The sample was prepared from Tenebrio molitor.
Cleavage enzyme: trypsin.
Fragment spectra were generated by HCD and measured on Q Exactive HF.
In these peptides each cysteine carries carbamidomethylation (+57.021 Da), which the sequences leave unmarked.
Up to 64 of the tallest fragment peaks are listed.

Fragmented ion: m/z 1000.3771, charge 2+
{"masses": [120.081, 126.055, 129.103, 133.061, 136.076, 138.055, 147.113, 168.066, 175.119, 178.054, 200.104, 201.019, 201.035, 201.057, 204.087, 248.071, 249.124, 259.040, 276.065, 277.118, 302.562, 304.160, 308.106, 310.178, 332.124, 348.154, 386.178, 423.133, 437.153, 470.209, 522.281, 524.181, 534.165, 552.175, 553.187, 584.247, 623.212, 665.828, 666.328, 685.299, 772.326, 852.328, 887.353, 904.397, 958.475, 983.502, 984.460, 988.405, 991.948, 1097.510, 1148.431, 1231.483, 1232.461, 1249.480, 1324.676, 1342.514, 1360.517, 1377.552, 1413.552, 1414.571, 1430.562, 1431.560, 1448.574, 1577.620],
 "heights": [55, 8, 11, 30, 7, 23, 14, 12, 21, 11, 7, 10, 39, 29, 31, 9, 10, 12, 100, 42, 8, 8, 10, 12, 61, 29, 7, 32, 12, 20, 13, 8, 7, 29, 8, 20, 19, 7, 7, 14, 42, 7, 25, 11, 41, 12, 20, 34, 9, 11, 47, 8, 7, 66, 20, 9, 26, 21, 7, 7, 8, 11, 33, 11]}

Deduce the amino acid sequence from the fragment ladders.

The precursor at m/z 1000.3771 with charge 2+ has a neutral mass of 1998.740 Da.

y series from the C-terminal end, starting value H2O + H+ (19.018):
y1 147.113: +128.095 = K
y2 310.178: +163.065 = Y
y3 470.209: +160.031 = C(+57.02)
y4 584.247: +114.038 = N
y5 685.299: +101.052 = T
y6 772.326: +87.027 = S
y7 887.353: +115.027 = D
y8 988.405: +101.052 = T
y9 1148.431: +160.026 = C(+57.02)
y10 1249.480: +101.049 = T
y11 1377.552: +128.072 = Q
y12 1448.574: +71.022 = A
y13 1577.620: +129.046 = E
From the last y ion to the whole peptide (MH+): 422.13 = residues not identified by this step

Beginning at a proton (1.007), read the b ions from the N-terminus:
b2 276.065: +275.058 = a gap (could be C(+57.02) + D, in either order)
b3 423.133: +147.068 = F
b4 552.175: +129.042 = E
b5 623.212: +71.037 = A
b7 852.328: +229.116 = a gap (could be Q + T, in either order)

Sequence with mass gaps: [275.058]FEAQTCTDSTNCYK.

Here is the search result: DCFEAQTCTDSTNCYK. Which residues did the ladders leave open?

- DC(cam): calculated 275.058, observed 275.058
Whole peptide: calculated 1998.739 Da, measured 1998.740.

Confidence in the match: 99%
Explained peaks:
120.081,immonium F
129.103,y1-H2O
136.076,immonium Y
147.113,y1
200.104,internal AQ
248.071,a2
249.124,internal FE-CO
276.065,b2
277.118,internal FE
308.106,internal CF
310.178,y2
348.154,internal FEA
423.133,b3
470.209,y3
524.181,a4
534.165,b4-H2O
552.175,b4
584.247,y4
623.212,b5
685.299,y5
772.326,y6
852.328,b7
887.353,y7
988.405,y8
1148.431,y9
1231.483,y10-H2O
1232.461,y10-NH3
1249.480,y10
1360.517,y11-NH3
1377.552,y11
1430.562,y12-H2O
1431.560,y12-NH3
1448.574,y12
1577.620,y13